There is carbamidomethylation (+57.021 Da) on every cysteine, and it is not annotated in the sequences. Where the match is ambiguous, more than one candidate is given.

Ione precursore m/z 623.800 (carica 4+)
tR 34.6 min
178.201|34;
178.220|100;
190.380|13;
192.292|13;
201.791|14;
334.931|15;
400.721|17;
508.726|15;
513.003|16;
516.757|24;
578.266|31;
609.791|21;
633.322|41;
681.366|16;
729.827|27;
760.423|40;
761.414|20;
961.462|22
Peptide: KATTVTGTPCQEWAAQEPHSHR 60%
Observed mass: 2491.171 Da
Ion assignments:
178.201|34 ?;
178.220|100 ?;
190.380|13 ?;
192.292|13 ?;
201.791|14 ?;
334.931|15 ?;
400.721|17 ?;
508.726|15 ?;
513.003|16 ?;
516.757|24 y9^2;
578.266|31 y14^3;
609.791|21 y10^2;
633.322|41 y5;
681.366|16 ?;
729.827|27 y12-NH3^2;
760.423|40 b8;
761.414|20 ?;
961.462|22 y8

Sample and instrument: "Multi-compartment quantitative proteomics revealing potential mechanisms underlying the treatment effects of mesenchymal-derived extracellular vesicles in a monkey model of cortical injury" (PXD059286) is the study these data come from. This sample is of Macaca mulatta origin. Peptides were generated by digestion with trypsin. Run on Orbitrap Fusion Lumos, fragmented with HCD.